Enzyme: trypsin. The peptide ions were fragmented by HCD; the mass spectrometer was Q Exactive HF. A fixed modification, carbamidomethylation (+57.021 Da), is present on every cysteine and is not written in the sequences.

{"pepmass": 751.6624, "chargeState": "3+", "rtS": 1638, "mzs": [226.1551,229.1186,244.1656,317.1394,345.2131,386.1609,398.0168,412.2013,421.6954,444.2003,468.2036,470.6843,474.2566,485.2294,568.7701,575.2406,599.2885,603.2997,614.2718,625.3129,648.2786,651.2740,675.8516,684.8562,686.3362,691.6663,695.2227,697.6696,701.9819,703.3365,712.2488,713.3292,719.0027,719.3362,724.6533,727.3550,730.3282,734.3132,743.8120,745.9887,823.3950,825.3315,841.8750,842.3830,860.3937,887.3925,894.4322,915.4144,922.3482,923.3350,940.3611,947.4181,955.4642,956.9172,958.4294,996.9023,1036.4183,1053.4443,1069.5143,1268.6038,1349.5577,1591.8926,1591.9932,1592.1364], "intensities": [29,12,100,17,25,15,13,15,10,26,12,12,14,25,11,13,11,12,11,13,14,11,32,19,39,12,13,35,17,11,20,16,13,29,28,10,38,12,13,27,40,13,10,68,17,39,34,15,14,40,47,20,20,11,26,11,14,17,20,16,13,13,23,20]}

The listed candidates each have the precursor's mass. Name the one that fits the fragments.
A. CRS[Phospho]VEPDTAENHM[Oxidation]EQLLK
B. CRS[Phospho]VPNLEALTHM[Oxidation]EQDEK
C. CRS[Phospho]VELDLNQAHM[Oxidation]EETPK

Candidate C, CRS[Phospho]VELDLNQAHM[Oxidation]EETPK. Matched b and y ions per candidate: 2 for A, 4 for B and 14 for C.

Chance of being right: 0.99
Labelled peaks: y2-H2O (226.1551), y4-NH3++ (229.1186), y2 (244.1656), b2 (317.1394), y3 (345.2131), b3-H3PO4 (386.1609), y7-CH4SO++ (412.2013), b7-H3PO4++ (421.6954), y7++ (444.2003), b7++ (470.6843), y4 (474.2566), b4-H3PO4 (485.2294), b9-H2O++ (575.2406), b10-H3PO4++ (599.2885), y5 (603.2997), b5-H3PO4 (614.2718), b10++ (648.2786), y6-CH4SO (686.3362), b5-NH3 (695.2227), b12-H3PO4++ (703.3365), b5 (712.2488), precursor-H3PO4+++ (719.0027), precursor-H3PO4+++ 13C (719.3362), b6-H3PO4 (727.3550), precursor-CH4SO+++ (730.3282), b12-NH3++ (743.8120), precursor-NH3+++ (745.9887), y7-CH4SO (823.3950), b6 (825.3315), b7-H3PO4 (842.3830), y7 (887.3925), y8-CH4SO (894.4322), b7-H2O (922.3482), b7-NH3 (923.3350), b7 (940.3611), b8-H3PO4 (955.4642), y8 (958.4294), b16-NH3++ (996.9023), b8-NH3 (1036.4183), b8 (1053.4443), b9-H3PO4 (1069.5143), b11-H3PO4 (1268.6038), b11-NH3 (1349.5577)